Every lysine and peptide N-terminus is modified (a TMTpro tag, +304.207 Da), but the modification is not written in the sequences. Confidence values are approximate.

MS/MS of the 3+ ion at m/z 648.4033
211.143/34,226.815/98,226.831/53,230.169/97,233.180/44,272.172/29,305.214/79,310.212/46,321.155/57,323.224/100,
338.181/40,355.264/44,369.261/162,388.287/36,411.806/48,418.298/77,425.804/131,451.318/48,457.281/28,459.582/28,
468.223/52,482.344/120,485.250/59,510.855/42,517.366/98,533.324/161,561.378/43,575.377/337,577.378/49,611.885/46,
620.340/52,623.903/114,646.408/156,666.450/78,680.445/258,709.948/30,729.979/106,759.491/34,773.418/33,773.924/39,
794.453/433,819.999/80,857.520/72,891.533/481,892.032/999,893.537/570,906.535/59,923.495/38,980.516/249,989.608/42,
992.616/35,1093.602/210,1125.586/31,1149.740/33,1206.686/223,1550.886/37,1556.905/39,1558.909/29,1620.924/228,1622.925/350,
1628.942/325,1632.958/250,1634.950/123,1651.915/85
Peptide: KILGEPIVFYR (high)
Modified residues: only the fixed ones
Theoretical neutral mass: 1942.1901 Da
Explained intensity: 35%
Cleavages seen: 9 of 10
Order taken from the database: Y10-R11
Annotation:
tag ion: 305.214
int PIV: 310.212
y_2-NH3: 321.155
y_2: 338.181
b_1++: 369.261
b_2++: 425.804
int PIVF: 457.281
y_3-NH3: 468.223
b_3++: 482.344
y_3: 485.250
b_4++: 510.855
b_5++: 575.377
int PIVFY: 620.340
b_6++: 623.903
b_7++: 680.445
b_8++: 729.979
y_6: 794.453
y_7: 923.495
y_8: 980.516
y_9: 1093.602
b_5: 1149.740
y_10: 1206.686

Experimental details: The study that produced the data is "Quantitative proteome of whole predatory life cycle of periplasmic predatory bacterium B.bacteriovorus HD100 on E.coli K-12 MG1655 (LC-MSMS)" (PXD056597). Sample from Bdellovibrio bacteriovorus HD100. Sample details: strain: HD100 and K-12 MG1655; material: cell pellet; genotype: wild type; medium: Ca/HEPES buffer. The proteins had been digested by trypsin. Tandem mass spectra were obtained on Orbitrap Fusion Lumos.